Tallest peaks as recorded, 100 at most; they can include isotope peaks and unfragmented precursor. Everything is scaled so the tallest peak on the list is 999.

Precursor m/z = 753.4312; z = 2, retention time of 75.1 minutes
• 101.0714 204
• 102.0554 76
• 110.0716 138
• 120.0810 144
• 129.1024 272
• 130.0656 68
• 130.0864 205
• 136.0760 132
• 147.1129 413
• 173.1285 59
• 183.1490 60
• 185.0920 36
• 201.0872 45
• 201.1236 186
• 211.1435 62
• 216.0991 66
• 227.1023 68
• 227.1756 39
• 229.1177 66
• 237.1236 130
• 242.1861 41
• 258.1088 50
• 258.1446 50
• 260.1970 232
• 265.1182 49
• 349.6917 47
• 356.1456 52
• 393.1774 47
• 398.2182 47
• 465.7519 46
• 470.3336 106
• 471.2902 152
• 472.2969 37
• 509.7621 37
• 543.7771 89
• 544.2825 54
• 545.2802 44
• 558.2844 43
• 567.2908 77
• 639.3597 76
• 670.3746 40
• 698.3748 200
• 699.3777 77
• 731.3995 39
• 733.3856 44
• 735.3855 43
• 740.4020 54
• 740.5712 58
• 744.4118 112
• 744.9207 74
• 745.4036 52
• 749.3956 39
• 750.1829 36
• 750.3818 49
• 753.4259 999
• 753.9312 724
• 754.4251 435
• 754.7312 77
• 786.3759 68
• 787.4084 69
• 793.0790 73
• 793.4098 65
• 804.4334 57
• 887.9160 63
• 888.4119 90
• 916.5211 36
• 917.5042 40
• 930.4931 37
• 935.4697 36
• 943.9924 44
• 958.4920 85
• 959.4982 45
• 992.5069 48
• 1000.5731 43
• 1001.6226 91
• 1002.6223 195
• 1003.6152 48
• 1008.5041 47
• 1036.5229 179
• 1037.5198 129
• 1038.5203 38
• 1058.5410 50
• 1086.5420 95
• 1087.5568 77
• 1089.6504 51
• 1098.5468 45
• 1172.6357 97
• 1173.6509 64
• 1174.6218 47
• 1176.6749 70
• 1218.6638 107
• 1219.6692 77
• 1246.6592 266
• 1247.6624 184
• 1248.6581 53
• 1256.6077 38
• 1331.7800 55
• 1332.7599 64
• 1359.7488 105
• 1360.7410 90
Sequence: TYQLSRWTPIIK
Conf.: confident, 99%
PTMs: none
Formula: C71H112N18O18
Theoretical neutral mass: 1504.8402 Da
Precursor mass error: +5.1 ppm
Cleavages seen: 8 of 11
From protein: Syntaxin-binding protein 1 (Stxbp1, O08599)
Organism: Mus musculus
Precursor neutral mass: 1504.848 Da
Specificity: one end was not made by the enzyme
Fragment assignments: p 2+ at 753.4259; p 2+ iso1 at 753.9312; y1 at 147.1129; y1-H2O at 129.1024; b10 at 1246.6592; y2 at 260.1970; y1-NH3 at 130.0864; Q immonium at 101.0714; b10 iso1 at 1247.6624; b8 at 1036.5229; Y immonium at 136.0760; a2 at 237.1236; b8 iso1 at 1037.5198; a10 at 1218.6638; y4 at 470.3336; b11 at 1359.7488; b11 iso1 at 1360.7410; a10 iso1 at 1219.6692; b9 2+ at 567.2908; b10 iso2 at 1248.6581; b2 at 265.1182; b3 at 393.1774; b9-H2O 2+ at 558.2844; y2-H2O at 242.1861; b6 at 749.3956; b8 iso2 at 1038.5203; b8-H2O 2+ at 509.7621; b7 at 935.4697

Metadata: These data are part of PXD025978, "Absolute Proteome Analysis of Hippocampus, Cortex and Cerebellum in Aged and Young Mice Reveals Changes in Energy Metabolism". Organism of origin: Mus musculus. Conditions of this sample: strain: C57BL/10J; extract: SDS lysate, MED FASP LysC and trypsin digest. Digestion protease: trypsin. Spectra were recorded on Q Exactive HF using HCD fragmentation.